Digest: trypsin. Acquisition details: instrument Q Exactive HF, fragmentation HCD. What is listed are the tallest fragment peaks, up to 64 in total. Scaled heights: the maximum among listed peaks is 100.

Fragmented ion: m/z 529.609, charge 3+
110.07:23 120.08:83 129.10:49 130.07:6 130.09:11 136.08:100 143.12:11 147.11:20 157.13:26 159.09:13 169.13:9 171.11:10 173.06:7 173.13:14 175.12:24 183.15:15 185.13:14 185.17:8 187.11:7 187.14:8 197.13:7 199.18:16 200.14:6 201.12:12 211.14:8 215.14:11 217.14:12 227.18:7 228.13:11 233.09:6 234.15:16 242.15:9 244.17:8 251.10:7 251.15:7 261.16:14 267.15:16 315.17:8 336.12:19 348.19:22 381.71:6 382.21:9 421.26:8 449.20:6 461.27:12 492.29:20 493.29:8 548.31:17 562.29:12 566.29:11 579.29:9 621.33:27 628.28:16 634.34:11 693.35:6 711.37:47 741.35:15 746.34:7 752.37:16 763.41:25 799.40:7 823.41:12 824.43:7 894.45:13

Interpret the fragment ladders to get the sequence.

The precursor, m/z 529.609 with charge state 3+, has neutral mass 1585.805 Da.

y ladder, read from the C-terminal end, beginning with water plus a proton (19.018):
y1 147.11: +128.09 = K
y2 261.16: +114.05 = N
y3 348.19: +87.03 = S
y4 461.27: +113.08 = L/I
y5 548.31: +87.04 = S
y6 711.37: +163.06 = Y
From the last y ion to the whole peptide (MH+): 875.44 = a stretch that the mass alone does not identify

b ions: N-terminus first, starting mass one proton (1.007):
b2 173.06: +172.05 = possibly D + G
b3 336.12: +163.06 = Y
b4 449.20: +113.08 = L/I
b5 562.29: +113.09 = L/I

The complement of y 711.37 lies 314.16 from b 562.29: possibly K + W

Sequence with mass gaps: [172.05 Da]YLL[314.16 Da]YSLSNK. L is written for L/I.

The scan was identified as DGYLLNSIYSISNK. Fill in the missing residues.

The gap of 172.05 is DG, calculated 172.048.
The gap of 314.16 is NSI, calculated 314.159.
Peptide mass: 1585.799 Da (calculated).

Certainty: secure
Fragment ions:
  129.10 y1-H2O
  130.09 y1-NH3
  136.08 imm Y
  147.11 y1
  173.06 b2
  261.16 y2
  315.17 internal LNS
  336.12 b3
  348.19 y3
  449.20 b4
  461.27 y4
  548.31 y5
  562.29 b5
  693.35 y6-H2O
  711.37 y6
  746.34 b7-NH3
  894.45 y8-NH3